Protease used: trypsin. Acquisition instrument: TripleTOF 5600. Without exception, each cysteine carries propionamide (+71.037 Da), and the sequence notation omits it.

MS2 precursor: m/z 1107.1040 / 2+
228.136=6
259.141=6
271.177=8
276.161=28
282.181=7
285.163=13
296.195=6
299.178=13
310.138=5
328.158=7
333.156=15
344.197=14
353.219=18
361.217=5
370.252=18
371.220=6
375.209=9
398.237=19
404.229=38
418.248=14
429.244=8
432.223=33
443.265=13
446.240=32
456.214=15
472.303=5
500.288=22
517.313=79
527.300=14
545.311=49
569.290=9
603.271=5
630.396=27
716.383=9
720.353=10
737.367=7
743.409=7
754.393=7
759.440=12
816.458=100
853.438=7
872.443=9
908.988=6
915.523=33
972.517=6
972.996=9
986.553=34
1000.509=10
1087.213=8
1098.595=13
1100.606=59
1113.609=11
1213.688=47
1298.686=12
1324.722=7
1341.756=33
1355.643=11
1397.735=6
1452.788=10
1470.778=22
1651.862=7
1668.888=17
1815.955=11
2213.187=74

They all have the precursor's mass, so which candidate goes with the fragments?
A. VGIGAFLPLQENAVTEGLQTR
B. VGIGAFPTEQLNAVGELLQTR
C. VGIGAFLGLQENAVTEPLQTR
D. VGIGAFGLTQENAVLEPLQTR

Answer: B
For the b and y ions, the match counts are 8 for A, 23 for B, 10 for C and 12 for D.

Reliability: near certain
Assigned peaks:
276.161	y2
404.229	y3
517.313	y4
630.396	y5
759.440	y6
816.458	y7
915.523	y8
986.553	y9
1100.606	y10
1213.688	y11
1341.756	y12
1470.778	y13
1668.888	y15
1815.955	y16
972.517	y18^2
398.237	b5
545.311	b6
743.409	b8
872.443	b9
1000.509	b10
1113.609	b11
1298.686	b13
1397.735	b14
259.141	y2-NH3
500.288	y4-NH3
1324.722	y12-NH3
1452.788	y13-H2O
1651.862	y15-NH3
527.300	b6-H2O
1098.595	parent-NH3^2
2213.187	parent
228.136	internal LN
569.290	internal PTEQL